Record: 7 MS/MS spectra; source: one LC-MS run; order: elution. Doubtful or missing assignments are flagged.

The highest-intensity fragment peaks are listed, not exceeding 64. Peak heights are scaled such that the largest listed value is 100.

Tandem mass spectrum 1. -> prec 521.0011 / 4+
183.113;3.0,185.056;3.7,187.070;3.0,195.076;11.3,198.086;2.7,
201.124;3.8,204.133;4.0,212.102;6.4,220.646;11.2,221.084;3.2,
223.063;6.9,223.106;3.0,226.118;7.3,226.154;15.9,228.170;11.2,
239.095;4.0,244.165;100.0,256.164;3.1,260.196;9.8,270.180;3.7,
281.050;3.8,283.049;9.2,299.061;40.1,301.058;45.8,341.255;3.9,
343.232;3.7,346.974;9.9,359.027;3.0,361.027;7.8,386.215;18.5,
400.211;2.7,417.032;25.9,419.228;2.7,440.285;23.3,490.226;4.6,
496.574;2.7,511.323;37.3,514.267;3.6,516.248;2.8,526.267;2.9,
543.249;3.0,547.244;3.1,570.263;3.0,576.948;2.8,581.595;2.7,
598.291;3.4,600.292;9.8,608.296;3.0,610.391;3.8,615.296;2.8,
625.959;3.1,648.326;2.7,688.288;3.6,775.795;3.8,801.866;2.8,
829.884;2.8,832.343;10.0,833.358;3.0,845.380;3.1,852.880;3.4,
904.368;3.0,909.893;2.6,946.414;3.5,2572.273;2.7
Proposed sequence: no reliable match

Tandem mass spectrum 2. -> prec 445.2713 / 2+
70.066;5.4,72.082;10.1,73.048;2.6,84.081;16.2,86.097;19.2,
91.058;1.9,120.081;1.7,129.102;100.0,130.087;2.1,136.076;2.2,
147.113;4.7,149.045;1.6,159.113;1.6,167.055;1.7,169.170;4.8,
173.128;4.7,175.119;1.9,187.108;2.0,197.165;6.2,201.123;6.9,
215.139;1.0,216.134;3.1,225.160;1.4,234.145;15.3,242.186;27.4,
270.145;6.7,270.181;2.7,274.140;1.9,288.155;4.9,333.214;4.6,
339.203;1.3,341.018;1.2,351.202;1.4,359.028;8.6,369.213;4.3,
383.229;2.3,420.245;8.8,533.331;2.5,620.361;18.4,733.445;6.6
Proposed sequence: unknown

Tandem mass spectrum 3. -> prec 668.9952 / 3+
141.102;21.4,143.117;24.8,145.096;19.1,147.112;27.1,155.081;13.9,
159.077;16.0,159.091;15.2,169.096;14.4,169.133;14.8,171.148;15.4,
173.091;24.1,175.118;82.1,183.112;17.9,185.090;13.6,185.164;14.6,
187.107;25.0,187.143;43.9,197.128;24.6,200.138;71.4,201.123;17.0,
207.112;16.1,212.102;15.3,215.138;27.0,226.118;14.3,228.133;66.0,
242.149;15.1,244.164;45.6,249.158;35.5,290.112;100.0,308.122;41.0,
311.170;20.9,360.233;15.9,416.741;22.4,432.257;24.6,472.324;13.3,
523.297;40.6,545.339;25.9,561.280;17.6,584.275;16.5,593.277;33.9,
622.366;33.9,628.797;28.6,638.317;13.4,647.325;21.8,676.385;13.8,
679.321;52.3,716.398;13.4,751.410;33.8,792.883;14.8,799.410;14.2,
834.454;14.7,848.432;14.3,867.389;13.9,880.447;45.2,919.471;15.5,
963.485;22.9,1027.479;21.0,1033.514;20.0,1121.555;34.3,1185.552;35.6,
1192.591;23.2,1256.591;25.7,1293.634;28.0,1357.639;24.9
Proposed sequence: unassigned

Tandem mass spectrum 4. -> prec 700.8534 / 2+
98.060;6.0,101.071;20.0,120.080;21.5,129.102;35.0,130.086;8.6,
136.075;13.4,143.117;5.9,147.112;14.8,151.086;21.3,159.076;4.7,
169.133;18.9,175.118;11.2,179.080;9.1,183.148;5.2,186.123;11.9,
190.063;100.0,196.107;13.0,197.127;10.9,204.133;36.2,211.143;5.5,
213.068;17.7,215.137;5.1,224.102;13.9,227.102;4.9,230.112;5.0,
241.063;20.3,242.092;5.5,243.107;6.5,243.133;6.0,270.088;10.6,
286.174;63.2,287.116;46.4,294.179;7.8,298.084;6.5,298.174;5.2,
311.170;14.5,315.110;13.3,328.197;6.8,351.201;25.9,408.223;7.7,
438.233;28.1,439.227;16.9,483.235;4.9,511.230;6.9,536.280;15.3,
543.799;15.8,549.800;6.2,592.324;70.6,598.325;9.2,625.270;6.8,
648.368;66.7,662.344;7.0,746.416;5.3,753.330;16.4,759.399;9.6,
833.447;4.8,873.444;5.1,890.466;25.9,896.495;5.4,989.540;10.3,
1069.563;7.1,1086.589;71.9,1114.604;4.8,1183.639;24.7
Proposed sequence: unassigned

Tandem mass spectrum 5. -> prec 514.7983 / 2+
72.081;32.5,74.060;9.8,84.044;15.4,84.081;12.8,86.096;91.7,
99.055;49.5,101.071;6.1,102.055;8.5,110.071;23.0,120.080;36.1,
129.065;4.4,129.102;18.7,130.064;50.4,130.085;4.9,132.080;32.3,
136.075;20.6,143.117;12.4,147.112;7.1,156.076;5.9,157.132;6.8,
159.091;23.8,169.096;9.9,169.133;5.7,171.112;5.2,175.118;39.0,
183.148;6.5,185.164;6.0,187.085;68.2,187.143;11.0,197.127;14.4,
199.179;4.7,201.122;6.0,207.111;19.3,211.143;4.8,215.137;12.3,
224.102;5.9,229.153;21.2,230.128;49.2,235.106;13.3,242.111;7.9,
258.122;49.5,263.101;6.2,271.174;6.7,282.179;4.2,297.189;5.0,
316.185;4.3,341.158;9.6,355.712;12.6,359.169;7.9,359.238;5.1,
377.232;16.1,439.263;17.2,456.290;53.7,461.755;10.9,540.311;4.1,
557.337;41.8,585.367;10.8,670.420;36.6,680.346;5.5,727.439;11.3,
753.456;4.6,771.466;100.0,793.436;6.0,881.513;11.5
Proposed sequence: not identified

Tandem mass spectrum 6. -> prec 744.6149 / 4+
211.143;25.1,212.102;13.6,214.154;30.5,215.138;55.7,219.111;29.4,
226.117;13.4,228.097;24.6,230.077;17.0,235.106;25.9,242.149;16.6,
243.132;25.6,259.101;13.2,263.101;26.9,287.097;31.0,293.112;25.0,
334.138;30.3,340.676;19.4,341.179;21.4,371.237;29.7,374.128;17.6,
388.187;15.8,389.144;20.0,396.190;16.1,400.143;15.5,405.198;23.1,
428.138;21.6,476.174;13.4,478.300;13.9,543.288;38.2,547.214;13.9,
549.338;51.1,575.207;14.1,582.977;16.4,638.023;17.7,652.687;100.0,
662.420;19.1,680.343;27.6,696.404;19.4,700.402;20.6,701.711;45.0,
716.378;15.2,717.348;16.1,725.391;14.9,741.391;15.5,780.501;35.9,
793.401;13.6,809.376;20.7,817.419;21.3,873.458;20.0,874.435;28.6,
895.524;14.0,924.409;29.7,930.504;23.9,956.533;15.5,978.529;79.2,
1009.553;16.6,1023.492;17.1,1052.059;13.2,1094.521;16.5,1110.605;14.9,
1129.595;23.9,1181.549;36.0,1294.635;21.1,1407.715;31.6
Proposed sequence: unidentified

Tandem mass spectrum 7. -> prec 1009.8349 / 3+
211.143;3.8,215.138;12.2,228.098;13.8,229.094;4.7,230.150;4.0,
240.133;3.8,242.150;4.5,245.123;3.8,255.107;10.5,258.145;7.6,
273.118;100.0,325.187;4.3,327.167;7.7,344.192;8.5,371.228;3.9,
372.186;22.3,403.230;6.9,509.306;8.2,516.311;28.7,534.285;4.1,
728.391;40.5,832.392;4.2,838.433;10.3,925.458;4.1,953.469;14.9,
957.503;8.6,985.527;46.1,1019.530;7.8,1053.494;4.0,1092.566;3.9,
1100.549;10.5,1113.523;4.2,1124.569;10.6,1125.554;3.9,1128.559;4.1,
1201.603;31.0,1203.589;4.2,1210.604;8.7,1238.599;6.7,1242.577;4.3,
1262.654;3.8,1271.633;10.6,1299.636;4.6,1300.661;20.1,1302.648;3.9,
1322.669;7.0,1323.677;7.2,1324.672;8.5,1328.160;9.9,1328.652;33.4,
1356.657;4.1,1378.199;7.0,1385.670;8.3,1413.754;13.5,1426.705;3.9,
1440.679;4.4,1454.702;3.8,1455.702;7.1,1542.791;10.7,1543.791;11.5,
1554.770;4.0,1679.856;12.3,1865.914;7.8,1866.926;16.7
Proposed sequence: none found

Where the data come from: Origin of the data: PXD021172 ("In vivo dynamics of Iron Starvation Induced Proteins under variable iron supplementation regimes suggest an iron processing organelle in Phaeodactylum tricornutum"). The material is from Phaeodactylum tricornutum. Conditions of this sample: material: cells. Proteolysis: trypsin. Acquired on Q Exactive Plus.